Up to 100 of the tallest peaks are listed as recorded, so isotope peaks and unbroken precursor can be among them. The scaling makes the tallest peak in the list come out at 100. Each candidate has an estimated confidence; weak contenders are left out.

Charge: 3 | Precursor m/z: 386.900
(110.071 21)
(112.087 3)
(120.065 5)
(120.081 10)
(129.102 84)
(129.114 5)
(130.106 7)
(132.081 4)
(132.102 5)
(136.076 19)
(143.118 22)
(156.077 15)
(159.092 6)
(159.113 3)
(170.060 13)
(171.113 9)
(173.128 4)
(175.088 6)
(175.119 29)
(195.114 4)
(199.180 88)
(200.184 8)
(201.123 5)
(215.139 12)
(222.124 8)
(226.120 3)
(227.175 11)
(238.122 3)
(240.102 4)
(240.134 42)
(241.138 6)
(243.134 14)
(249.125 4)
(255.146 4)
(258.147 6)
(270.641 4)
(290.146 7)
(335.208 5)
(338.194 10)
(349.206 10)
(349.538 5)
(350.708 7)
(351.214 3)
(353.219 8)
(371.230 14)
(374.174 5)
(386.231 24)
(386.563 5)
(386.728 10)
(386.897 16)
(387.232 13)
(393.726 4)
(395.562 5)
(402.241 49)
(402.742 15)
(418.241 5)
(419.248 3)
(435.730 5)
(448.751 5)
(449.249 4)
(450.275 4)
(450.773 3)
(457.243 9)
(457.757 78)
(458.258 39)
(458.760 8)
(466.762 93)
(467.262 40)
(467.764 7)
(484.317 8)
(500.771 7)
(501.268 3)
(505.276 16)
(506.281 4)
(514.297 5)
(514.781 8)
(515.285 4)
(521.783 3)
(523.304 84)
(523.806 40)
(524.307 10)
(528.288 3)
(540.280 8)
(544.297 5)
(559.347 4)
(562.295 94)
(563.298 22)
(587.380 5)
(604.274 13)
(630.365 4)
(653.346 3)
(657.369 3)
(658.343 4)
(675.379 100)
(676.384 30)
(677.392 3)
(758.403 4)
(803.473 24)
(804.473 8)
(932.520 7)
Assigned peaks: 112.087 [immonium R-NH3], 129.114 [immonium R], 143.118 [LG-CO internal], 171.113 [LG internal], 175.119 [y1], 199.180 [a2], 200.184 [a2 13C], 215.139 [IE-CO internal], 227.175 [b2], 240.134 [EK-H2O internal], 241.138 [EK-H2O internal 13C], 243.134 [IE internal], 258.147 [EK internal], 290.146 [y2], 338.194 [y6^2], 349.206 [y9^3], 349.538 [y9^3 13C], 371.230 [b7^2], 386.897 [precursor^3], 387.232 [precursor^3 13C], 393.726 [y7-NH3^2], 402.241 [y7^2], 402.742 [y7^2 13C], 418.241 [y3], 457.757 [y8-H2O^2], 458.258 [y8-H2O^2 13C], 458.760 [y8-H2O^2 13C2], 466.762 [y8^2], 467.262 [y8^2 13C], 467.764 [y8^2 13C2], 484.317 [b4], 505.276 [y4], 506.281 [y4 13C], 514.297 [y9-H2O^2], 523.304 [y9^2], 523.806 [y9^2 13C], 524.307 [y9^2 13C2], 562.295 [y5], 563.298 [y5 13C], 657.369 [y6-H2O], 675.379 [y6], 676.384 [y6 13C], 677.392 [y6 13C2], 803.473 [y7], 804.473 [y7 13C], 932.520 [y8]
Peptide candidates:
1. LIEKLGSKDR, 99%
Molecular formula: C50H91N15O16; Calculated mass: 1157.6768 Da; Share of listed intensity explained: 73%; Backbone bonds with an ion: 9 of 9; Source protein: MOB kinase activator 1A (MOB1A, Q9H8S9); Protein's organism: Homo sapiens; Observed mass: 1157.678 Da

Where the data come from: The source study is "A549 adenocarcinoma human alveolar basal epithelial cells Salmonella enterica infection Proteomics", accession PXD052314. Species listed for the study: Escherichia coli and Homo sapiens. Experimental condition: strain: A549; material: cells. These peptides were analyzed without prior protease digestion. Fragment spectra were generated by HCD and measured on Orbitrap Exploris 480.